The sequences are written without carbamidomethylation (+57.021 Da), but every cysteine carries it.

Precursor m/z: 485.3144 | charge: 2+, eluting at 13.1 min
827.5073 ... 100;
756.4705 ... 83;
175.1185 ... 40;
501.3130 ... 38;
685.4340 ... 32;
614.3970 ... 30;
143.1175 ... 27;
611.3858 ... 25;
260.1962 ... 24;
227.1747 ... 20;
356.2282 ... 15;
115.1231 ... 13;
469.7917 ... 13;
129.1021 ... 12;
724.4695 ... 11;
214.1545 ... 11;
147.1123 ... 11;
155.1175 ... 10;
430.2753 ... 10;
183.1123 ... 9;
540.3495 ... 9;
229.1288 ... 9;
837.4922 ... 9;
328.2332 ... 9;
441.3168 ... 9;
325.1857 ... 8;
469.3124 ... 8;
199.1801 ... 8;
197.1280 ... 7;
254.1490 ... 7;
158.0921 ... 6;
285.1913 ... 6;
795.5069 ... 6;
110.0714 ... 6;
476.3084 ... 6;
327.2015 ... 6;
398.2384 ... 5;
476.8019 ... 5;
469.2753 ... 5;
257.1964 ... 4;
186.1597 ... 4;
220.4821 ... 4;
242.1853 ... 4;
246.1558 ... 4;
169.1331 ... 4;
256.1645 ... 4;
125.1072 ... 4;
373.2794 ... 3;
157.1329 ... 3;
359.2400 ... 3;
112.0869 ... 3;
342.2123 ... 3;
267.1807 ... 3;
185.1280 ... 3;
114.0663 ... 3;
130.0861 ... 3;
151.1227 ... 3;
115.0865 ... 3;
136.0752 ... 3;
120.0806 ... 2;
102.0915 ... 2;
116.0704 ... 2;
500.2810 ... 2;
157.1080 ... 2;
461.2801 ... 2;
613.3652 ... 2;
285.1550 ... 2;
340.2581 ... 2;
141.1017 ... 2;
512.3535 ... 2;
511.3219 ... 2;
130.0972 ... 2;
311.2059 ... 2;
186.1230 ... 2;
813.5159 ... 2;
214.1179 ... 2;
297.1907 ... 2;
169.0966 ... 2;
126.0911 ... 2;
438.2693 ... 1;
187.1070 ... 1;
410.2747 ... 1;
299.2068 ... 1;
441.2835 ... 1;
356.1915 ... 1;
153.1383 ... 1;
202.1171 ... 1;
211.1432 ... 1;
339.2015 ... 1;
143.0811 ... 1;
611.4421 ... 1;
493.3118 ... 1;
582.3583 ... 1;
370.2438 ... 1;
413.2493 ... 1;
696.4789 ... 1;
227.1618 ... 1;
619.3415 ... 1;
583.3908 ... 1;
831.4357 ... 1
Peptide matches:
1. K(+14.02)QVVAAALR: leaning, 70%
2. K(+14.02)QVVAALAR: doubtful, 20%
Peak identities, assuming the first: immonium R-17 (112.0869); a1 (115.1231); y1-18 (157.1080); y1-17 (158.0921); y1 (175.1185); AAA internal (214.1179); b2-17 (254.1490); AAL internal (256.1645); b6-18(2+) (297.1907); QVV internal (327.2015); y3-17 (342.2123); y3 (359.2400); b3 (370.2438); QVVA internal (398.2384); y4-17 (413.2493); y4 (430.2753); a4 (441.3168); b4 (469.3124); prec-18(2+) (476.3084); prec-17(2+) (476.8019); y5 (501.3130); a5 (512.3535); b5 (540.3495); a6 (583.3908); b6 (611.3858); b8 (795.5069); y8 (827.5073)

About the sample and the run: Cleavage enzyme: trypsin.